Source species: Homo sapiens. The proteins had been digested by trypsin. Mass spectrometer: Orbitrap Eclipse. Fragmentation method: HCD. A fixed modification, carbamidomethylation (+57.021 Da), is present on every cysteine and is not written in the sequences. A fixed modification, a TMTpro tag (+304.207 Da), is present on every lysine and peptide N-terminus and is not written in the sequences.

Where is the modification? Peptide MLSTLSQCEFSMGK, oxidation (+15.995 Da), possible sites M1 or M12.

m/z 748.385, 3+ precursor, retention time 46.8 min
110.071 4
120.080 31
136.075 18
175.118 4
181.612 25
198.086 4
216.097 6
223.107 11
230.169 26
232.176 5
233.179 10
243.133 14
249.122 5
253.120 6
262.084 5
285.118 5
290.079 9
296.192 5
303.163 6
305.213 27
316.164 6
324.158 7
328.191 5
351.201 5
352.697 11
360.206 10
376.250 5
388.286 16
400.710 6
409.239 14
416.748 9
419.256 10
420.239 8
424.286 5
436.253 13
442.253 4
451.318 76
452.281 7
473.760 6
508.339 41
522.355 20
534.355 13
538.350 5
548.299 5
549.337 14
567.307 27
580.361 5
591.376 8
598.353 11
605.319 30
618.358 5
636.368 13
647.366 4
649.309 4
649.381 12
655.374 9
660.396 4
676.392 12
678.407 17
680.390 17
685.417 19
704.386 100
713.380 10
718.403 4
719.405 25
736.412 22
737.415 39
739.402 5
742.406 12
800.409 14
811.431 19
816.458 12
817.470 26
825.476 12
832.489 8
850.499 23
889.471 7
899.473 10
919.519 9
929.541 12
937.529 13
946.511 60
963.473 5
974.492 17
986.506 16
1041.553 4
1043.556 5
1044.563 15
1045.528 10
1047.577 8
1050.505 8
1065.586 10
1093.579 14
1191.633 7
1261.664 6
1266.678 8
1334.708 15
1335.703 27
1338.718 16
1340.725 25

When tested against b2 at 549.337, b4 at 737.415 and b5 at 850.499, the placement at M12 holds and the placement at M1 does not. The modification is located at M12, i.e. MLSTLSQCEFSM[+15.9949]GK.

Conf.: near certain
Assignments: y1 451.318, y2 508.339, b4 737.415, imm(F) 120.080, whole tag 305.213, b4-H2O 719.405, b5 850.499, y4-CH4SO 678.407, b2 549.337, b6 937.529, b1 436.253, b3 636.368, y5-CH4SO 825.476, y4 742.406, b7 1065.586, y3 655.374, b6-H2O 919.519, y3-CH4SO 591.376, b5-H2O 832.489, b7-H2O 1047.577, y5 889.471, b3-H2O 618.358, y3-CH4SO^2 296.192, y3^2 328.191